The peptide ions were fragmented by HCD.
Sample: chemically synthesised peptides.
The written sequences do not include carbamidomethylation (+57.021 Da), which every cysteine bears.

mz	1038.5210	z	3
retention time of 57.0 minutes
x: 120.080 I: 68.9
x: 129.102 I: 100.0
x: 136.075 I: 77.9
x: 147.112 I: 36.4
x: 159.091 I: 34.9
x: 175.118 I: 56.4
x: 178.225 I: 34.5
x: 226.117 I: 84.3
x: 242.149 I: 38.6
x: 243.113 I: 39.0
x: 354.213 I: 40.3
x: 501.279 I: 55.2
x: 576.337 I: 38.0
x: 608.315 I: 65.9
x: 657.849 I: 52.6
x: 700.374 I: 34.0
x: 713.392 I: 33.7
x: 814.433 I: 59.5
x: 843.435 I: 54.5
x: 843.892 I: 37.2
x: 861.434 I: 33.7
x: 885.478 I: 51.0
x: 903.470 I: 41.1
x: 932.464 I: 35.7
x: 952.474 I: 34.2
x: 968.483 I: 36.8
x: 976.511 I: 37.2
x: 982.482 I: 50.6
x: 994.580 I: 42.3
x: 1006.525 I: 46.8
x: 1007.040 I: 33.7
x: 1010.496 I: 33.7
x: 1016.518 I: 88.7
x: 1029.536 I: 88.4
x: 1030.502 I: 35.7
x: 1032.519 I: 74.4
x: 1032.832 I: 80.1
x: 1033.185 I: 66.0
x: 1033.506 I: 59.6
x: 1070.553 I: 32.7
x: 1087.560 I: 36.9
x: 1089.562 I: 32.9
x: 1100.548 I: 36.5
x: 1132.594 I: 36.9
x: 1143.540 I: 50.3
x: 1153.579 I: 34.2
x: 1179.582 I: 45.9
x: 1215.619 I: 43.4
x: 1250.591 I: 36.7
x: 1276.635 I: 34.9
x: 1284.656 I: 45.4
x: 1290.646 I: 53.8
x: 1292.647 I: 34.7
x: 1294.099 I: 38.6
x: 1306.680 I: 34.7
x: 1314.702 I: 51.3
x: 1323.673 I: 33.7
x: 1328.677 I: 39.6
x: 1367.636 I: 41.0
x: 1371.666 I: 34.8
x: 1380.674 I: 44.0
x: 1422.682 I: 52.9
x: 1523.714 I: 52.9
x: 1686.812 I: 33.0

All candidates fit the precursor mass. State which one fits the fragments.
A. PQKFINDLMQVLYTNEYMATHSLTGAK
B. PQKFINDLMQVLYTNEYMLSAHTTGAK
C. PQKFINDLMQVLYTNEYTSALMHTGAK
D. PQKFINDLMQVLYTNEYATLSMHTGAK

A
Matches (b and y ions) = 22 for A, 20 for B, 20 for C and 19 for D.

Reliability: 0.99
Labelled peaks: imm. F 120.08; y1-18 129.10; imm. Y 136.08; y1 147.11; b2 226.12; b3 354.21; b4 501.28; y6 576.34; b10(2+) 608.32; b11(2+) 657.85; y7 713.39; y8 814.43; b7 843.44; y15(2+) 843.89; y9 885.48; b15(2+) 903.47; y10 1016.52; prec-18(3+) 1032.52; prec-17(3+) 1032.83; b9 1087.56; y11 1179.58; b10 1215.62; y22(2+) 1250.59; b11 1314.70; y24-18(2+) 1371.67; y24(2+) 1380.67; y13 1422.68; y14 1523.71